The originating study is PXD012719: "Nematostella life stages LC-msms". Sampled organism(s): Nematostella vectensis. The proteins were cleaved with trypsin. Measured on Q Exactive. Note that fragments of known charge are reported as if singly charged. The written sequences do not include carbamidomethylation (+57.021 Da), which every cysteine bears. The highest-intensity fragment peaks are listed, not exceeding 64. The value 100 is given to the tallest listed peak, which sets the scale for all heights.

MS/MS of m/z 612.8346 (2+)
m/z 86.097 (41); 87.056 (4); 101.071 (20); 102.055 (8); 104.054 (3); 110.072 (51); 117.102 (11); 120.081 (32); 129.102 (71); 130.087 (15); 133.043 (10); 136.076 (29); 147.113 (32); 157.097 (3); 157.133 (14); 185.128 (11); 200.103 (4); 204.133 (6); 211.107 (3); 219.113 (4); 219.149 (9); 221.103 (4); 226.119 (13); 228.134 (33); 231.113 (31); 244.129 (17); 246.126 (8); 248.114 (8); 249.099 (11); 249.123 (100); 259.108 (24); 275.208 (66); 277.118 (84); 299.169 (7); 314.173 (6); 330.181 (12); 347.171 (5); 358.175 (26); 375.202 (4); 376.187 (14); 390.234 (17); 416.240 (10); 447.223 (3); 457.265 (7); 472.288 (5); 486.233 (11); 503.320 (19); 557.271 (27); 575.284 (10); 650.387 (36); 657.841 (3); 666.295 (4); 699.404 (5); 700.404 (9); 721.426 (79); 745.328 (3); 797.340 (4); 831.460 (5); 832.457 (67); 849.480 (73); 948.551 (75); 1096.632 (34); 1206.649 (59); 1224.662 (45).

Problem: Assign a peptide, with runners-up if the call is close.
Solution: EFVQAFLDKK [confident, 99%]

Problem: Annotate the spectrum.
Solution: immonium L/I at 86.097 | immonium Q at 101.071 | a1 at 102.055 | immonium F at 120.081 | y1-H2O at 129.102 | y1-NH3 at 130.087 | y1 at 147.113 | int. QA at 200.103 | int. AF at 219.113 | int. VQ at 228.134 | int. DK at 244.129 | a2 at 249.123 | b2-H2O at 259.108 | y2 at 275.208 | b2 at 277.118 | int. VQA at 299.169 | int. QAF at 347.171 | b3-H2O at 358.175 | int. FVQ at 375.202 | b3 at 376.187 | y3 at 390.234 | y7-H2O^2+ at 416.240 | int. AFLD at 447.223 | b4-H2O at 486.233 | y4 at 503.320 | b5-H2O at 557.271 | b5 at 575.284 | y5 at 650.387 | y6 at 721.426 | y7-NH3 at 832.457 | y7 at 849.480 | y8 at 948.551 | precursor at 1224.662

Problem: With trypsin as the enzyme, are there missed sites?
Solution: The missed-cleavage count is 1, with no cut after K9.

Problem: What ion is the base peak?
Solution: Peak at m/z 249.123, assigned a2: the first 2 residues (EF), charge 1+, minus CO.